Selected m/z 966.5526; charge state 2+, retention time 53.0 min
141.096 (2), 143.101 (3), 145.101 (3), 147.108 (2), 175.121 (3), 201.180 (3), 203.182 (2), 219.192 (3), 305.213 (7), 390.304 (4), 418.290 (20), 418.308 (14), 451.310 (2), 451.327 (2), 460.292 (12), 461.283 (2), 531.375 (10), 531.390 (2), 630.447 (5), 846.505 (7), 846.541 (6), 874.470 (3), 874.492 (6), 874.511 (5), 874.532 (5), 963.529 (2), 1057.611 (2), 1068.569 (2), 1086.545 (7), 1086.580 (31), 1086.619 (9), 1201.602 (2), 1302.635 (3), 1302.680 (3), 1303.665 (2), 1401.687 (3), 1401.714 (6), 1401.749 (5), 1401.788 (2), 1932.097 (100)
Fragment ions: {"175.12": "y1", "305.21": "intact tag", "390.30": "a1", "418.29": "b1", "460.29": "y4", "531.38": "b2", "630.45": "b3", "874.49": "y8", "1068.57": "y10-H2O", "1086.58": "y10", "1201.60": "y11", "1302.64": "y12", "1401.71": "y13", "1932.10": "precursor"}
Match: (itraq8)-IIVTDPDSVLN(deam)ALTR (near certain)
Chemical formula: C78[13C]7H146N21[15N]O28; Precursor error: +1.3 ppm; Matched intensity: 68%; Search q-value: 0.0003; Measured neutral mass: 1931.091 Da

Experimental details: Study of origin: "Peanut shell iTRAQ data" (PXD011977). The sample comes from Arachis hypogaea. The protease used was trypsin. Measurements were performed with TripleTOF 5600 as the instrument.